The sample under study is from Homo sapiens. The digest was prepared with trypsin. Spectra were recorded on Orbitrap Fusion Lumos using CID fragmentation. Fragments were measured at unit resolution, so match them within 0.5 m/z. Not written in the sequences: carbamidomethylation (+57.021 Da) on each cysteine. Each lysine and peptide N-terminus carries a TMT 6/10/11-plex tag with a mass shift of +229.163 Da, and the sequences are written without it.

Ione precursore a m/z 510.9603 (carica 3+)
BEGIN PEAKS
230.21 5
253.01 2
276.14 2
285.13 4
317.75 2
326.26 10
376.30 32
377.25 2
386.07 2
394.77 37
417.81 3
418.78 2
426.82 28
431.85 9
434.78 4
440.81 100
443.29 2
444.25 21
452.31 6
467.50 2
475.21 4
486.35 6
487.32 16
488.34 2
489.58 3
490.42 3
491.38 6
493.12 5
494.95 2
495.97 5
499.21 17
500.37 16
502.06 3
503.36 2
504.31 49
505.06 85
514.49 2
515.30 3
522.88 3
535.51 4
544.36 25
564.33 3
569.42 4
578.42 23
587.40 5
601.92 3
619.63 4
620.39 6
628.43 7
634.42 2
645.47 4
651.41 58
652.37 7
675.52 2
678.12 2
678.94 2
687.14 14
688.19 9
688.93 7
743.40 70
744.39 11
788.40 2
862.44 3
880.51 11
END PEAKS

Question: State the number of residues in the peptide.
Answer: The peptide has 9 residues.

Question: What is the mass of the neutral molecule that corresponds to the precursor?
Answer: In daltons, 1529.859, from (m/z − 1.00728) × 3.

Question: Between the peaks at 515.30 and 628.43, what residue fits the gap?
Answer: The spacing comes out at 113.13. That corresponds to leucine or isoleucine (L/I), residue mass 113.08.

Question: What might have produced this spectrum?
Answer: VDALDHFQK
ID confidence: very high, 99%

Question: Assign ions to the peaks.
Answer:
ion	m/z
y1	376.30
y2	504.31
y3	651.41
y3²⁺	326.26
y4	788.40
y4²⁺	394.77
y5²⁺	452.31
y7²⁺	544.36
y8²⁺	601.92
b2	444.25
b3	515.30
b4	628.43
b5	743.40
b6	880.51
b6²⁺	440.81
b8²⁺	578.42
y2-H2O	486.35
b6-H2O	862.44
b6-H2O²⁺	431.85
a3 or y2-NH3	487.32
parent-H2O³⁺	505.06
y1 13C	377.25
y3 13C	652.37
b5 13C	744.39

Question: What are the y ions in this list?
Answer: y1, y2, y3, y4, y5, y7 and y8.